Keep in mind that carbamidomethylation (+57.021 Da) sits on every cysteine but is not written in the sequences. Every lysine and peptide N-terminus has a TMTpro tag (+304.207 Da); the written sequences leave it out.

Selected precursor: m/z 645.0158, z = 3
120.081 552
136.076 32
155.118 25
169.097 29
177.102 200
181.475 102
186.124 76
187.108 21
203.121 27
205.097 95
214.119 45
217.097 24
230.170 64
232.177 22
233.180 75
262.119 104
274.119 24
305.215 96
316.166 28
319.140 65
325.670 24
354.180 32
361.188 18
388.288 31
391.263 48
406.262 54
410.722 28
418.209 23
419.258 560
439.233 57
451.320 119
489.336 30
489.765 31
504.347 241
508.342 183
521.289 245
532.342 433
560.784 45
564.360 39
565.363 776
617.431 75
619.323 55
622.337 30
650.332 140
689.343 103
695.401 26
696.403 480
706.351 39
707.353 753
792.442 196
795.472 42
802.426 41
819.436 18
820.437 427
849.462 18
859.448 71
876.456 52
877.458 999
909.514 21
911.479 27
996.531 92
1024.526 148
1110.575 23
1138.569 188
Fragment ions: {"b6": 877.458, "y3": 565.363, "b4": 707.353, "imm(F)": 120.081, "y4": 696.403, "b5": 820.437, "b2": 521.289, "GF-CO internal": 177.102, "a5": 792.442, "b8": 1138.569, "y2": 508.342, "b7": 1024.526, "b3": 650.332, "y1": 451.320, "FN internal": 262.119, "b4-H2O": 689.343, "cleaved tag": 305.215, "GF internal": 205.097, "a7": 996.531, "NV-CO internal": 186.124, "b6-H2O": 859.448, "GFN internal": 319.140, "b1": 406.262, "NV internal": 214.119, "y5": 795.472, "b5-H2O": 802.426, "a3": 622.337, "GFNV internal": 418.209, "a8": 1110.575, "y6": 909.514, "a6": 849.462, "FNV internal": 361.188}
Peptide: TDEGLGFNVMGGK [firm]
Theoretical neutral mass: 1932.0272 Da; Precursor error: -0.8 ppm; Bond coverage: 12 of 12; Measured neutral mass: 1932.026 Da; Order taken from the database: none

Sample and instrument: Species in the dataset: Homo sapiens and Mus musculus. Recorded for this sample: run type: fraction series; material: hippocampus; tmt channels: wild type and Crbn knockout mice (4 each); fraction: 10. The protein sample was treated with trypsin for digestion. The instrument was Orbitrap Eclipse, and the fragmentation method was HCD.